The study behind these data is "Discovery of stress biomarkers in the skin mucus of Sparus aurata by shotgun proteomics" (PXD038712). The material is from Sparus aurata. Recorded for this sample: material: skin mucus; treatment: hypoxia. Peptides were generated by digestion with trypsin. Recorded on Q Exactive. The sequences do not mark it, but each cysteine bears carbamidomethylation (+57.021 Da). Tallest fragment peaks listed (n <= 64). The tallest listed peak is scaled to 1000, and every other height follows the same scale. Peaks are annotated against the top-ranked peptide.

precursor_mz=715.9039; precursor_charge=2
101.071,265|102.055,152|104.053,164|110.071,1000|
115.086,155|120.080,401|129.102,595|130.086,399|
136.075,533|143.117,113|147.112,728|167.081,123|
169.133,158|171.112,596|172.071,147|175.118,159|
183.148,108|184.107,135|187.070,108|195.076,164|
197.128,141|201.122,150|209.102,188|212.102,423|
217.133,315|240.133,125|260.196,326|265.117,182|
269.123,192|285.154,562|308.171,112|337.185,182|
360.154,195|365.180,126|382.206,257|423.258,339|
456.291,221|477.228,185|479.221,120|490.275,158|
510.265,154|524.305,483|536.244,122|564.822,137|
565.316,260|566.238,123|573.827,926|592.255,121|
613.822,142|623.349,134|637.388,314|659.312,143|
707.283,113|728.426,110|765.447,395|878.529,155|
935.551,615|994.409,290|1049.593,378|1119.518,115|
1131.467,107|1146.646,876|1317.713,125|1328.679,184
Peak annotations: y1+ +K 147.112, y2+ +L 260.196, y3+ +Y 423.258, y4+ +T 524.305, y5+ +I 637.388, y6+ +Q 765.447, y7+ +L 878.529, y8+ +G 935.551, y9+ +N 1049.593, y10+ +P 1146.646, y10++ 573.827, y12+ +GN 1317.713, b2+ +IG 171.112, b3+ +N 285.154, b4+ +P 382.206, y1-H2O+ 129.102, y1-NH3+ 130.086, y10-H2O++ 564.822, y10-NH3++ 565.316, b4-NH3+ 365.180, b5-NH3+ 479.221, b6-NH3+ 536.244, a2+ 143.117, int GN 172.071, int NP-CO 184.107, int NP 212.102, int TY 265.117, int GNP 269.123, int PNGLQ 510.265, int PNGLQI 623.349, imm. Q 101.071, imm. Y 136.075
Rank 1: IGNPNGLQITYLK [near certain]
Calculated mass: 1429.7929 Da
Error: +0.2 ppm
Intensity explained: 65%
Bonds covered: 12 of 12
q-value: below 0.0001
Source protein: ArfGAP with dual PH domains 1 (zgc:92360, A0A671U9X5)
Residues: 196-208
Organism: Sparus aurata
Residues the ladder does not order: none